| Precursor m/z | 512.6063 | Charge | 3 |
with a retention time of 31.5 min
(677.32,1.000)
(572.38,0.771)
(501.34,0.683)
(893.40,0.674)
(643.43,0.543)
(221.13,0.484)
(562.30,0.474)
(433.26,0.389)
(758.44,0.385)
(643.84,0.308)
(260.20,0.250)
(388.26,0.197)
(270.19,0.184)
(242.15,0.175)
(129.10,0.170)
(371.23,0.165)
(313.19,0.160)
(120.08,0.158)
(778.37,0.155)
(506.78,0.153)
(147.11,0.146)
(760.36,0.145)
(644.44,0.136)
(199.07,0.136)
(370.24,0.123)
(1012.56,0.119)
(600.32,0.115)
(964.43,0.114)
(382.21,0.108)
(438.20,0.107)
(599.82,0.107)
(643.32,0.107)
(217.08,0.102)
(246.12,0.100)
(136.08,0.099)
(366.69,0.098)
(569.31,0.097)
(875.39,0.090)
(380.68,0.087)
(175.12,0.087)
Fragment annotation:
b5: 677.32
y5: 572.38
y4: 501.34
b7: 893.40
b4: 562.30
b3: 433.26
y7: 758.44
y2: 260.20
y3: 388.26
b2: 270.19
int(LQ): 242.15
y1-H2O: 129.10
y3-NH3: 371.23
int(ALQ): 313.19
b6: 778.37
y1: 147.11
b6-H2O: 760.36
int(DT-H2O): 199.07
y3-H2O: 370.24
b8: 964.43
b7-H2O^2+: 438.20
int(DT): 217.08
immonium Y: 136.08
b7-H2O: 875.39
b6-H2O^2+: 380.68
Best candidate: RIYEDTDAALQLK
Conf.: high
Runners-up: nothing close
Mods: none
Error: -1.3 ppm
Observed mass: 1534.797 Da

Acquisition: Conditions of this sample: run type: standard. Fragmentation used: HCD. The peptides are synthetic standards.